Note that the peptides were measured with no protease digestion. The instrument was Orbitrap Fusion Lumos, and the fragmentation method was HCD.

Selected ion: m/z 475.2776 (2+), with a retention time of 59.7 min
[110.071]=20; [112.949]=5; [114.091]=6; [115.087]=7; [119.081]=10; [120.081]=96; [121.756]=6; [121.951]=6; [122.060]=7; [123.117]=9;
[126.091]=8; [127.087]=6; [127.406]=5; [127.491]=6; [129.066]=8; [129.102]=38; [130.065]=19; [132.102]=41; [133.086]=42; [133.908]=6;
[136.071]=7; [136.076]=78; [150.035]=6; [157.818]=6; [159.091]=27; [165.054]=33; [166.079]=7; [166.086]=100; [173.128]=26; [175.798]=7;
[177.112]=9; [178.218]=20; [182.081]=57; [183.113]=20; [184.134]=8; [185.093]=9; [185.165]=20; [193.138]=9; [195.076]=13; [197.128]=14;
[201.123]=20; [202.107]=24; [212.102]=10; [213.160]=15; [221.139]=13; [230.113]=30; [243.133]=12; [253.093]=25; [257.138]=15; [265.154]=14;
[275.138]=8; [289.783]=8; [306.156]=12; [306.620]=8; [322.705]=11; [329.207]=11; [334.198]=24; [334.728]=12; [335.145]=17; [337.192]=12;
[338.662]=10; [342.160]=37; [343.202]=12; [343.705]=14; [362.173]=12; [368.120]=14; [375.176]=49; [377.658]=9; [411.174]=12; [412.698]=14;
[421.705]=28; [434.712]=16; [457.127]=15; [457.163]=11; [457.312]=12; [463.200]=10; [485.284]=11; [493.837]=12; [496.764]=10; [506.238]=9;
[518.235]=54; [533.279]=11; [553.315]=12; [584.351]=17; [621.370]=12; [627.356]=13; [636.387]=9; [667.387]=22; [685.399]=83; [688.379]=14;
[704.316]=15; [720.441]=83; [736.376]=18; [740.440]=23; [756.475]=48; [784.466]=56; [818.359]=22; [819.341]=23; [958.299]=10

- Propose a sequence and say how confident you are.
  TQVRVTVF [very strong]

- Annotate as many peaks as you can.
  * 166.09 = y1
* 265.15 = y2
* 621.37 = y5
* 720.44 = y6
* 230.11 = b2
* 485.28 = b4
* 584.35 = b5
* 685.40 = b6
* 343.20 = b6^2+
* 784.47 = b7
* 212.10 = b2-H2O
* 667.39 = b6-H2O
* 334.20 = b6-H2O^2+
* 756.48 = a7
* 120.08 = immonium F

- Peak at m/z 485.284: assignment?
  m/z 485.284 is due to b4, that is, the first 4 residues (TQVR), charge 1+.

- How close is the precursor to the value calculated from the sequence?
  Since the calculated m/z is 475.2769, the error works out to +1.5 ppm.

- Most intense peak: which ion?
  m/z 166.086: y1, the last residue (F), charge 1+.

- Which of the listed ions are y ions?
  y1, y2, y5 and y6.